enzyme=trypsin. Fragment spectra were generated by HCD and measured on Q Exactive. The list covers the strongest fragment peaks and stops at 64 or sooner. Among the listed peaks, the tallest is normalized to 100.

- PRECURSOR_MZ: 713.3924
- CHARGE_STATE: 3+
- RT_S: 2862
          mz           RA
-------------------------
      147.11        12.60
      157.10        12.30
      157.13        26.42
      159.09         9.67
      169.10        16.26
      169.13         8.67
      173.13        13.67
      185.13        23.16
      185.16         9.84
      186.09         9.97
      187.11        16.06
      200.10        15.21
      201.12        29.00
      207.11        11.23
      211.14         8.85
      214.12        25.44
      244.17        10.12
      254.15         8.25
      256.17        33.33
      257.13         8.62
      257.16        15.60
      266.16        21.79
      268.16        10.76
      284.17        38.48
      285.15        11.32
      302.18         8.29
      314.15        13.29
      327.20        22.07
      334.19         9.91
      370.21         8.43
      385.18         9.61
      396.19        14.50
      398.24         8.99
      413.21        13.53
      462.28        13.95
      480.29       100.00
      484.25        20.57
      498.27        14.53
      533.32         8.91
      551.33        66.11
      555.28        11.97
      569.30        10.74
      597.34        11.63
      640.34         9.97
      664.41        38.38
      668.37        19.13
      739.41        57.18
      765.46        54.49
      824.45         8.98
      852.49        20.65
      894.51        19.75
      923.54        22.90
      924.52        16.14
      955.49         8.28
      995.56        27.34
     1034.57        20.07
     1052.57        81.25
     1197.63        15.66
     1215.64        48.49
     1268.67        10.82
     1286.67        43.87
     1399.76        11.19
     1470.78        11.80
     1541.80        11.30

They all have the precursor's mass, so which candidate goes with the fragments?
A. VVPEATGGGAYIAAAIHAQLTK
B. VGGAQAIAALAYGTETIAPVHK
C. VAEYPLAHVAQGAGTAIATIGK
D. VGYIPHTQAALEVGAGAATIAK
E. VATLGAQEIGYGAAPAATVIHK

Choice B, VGGAQAIAALAYGTETIAPVHK.

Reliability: high, 99%
Assignments: y1 at 147.11; b2 at 157.10; internal-AI-CO at 157.13; internal-AP at 169.10; internal-AI at 185.13; internal-GGA at 186.09; internal-AQ at 200.10; b3 at 214.12; internal-AIA at 256.17; internal-GAQ at 257.13; a4 at 257.16; y2-H2O at 266.16; internal-APV at 268.16; y2 at 284.17; b4 at 285.15; internal-GGAQ at 314.15; internal-AIAA at 327.20; internal-PVH at 334.19; b5-NH3 at 396.19; b5 at 413.21; y4 at 480.29; b6 at 484.25; y5 at 551.33; b7 at 597.34; y6 at 664.41; b8 at 668.37; b9 at 739.41; y7 at 765.46; b10 at 852.49; y8 at 894.51; b11 at 923.54; y9 at 995.56; y10-H2O at 1034.57; y10 at 1052.57; y11-H2O at 1197.63; y11 at 1215.64; y12-H2O at 1268.67; y12 at 1286.67; y13 at 1399.76